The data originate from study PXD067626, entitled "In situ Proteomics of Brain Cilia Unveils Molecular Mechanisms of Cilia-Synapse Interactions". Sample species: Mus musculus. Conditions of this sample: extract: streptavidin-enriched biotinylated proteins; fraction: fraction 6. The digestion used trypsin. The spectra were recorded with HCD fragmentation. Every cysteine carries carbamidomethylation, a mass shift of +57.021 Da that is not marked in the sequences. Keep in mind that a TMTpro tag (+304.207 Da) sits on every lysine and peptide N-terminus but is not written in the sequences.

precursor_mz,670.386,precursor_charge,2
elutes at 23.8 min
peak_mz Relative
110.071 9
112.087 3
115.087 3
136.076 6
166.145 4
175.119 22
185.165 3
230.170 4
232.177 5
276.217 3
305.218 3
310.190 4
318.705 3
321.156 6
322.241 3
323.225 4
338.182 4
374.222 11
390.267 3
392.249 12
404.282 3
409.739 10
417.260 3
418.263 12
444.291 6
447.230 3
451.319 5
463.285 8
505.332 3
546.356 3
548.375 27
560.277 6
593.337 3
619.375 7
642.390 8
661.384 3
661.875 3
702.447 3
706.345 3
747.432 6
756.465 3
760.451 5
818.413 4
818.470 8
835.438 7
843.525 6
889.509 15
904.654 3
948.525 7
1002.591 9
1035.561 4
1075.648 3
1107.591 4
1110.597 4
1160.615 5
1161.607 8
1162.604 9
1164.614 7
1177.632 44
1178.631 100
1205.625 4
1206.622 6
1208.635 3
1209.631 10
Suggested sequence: SLNQAALYR, 0.99
Modifications: only the fixed ones; Elemental formula: C53[13C]7H99N15[15N]2O17; Matched intensity: 25%; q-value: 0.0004; Source protein: Peroxisomal multifunctional enzyme type 2 (Hsd17b4, P51660); Location: 497-505; Protein's organism: Mus musculus; Neutral mass: 1338.757 Da
Assigned peaks:
175.119  y1
338.182  y2
593.337  y5
835.438  y7
948.525  y8
392.249  b1
505.332  b2
619.375  b3
747.432  b4
818.470  b5
889.509  b6
1002.591  b7
321.156  y2-NH3
818.413  y7-NH3
661.384  prec-H2O++
661.875  prec-NH3++
112.087  immonium R-NH3
136.076  immonium Y